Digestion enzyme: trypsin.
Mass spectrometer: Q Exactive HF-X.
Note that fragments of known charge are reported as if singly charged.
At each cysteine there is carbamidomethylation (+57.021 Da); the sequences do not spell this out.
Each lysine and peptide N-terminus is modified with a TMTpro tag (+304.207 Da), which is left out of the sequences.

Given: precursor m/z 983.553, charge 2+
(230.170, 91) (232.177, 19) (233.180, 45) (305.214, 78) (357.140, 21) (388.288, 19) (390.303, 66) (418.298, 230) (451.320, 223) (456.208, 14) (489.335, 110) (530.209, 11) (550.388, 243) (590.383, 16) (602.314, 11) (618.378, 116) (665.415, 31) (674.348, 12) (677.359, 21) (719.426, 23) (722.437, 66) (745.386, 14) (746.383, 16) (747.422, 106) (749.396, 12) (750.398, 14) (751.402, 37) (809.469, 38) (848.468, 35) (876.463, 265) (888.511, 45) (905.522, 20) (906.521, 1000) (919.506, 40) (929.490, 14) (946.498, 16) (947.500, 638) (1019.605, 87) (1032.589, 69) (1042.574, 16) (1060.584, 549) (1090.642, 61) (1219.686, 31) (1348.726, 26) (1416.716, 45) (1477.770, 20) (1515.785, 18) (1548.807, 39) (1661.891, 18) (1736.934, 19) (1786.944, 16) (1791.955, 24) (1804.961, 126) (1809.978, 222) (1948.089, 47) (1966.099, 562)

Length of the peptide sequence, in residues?
13 residues.

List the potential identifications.
LAEEEAIPSGDVK - 0.99

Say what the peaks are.
tag ion = 305.214; internal PSGD = 357.140; a1 = 390.303; b1 = 418.298; y1 = 451.320; internal PSGDV = 456.208; b2 = 489.335; y2 = 550.388; a3 = 590.383; b3 = 618.378; y3 = 665.415; a4 = 719.426; y4 = 722.437; b4 = 747.422; y5 = 809.469; a5 = 848.468; b5 = 876.463; y6-H2O = 888.511; y6 = 906.521; a6 = 919.506; b6-H2O = 929.490; b6 = 947.500; y7 = 1019.605; a7 = 1032.589; b7-H2O = 1042.574; b7 = 1060.584; y8 = 1090.642; y9 = 1219.686; y10 = 1348.726; b11 = 1416.716; y11 = 1477.770; b12 = 1515.785; y12 = 1548.807; parent = 1966.099

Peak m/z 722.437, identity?
m/z 722.437 represents y4, namely the last 4 residues (GDVK), charge 1+.

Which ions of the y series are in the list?
y1, y2, y3, y4, y5, y6, y7, y8, y9, y10, y11 and y12.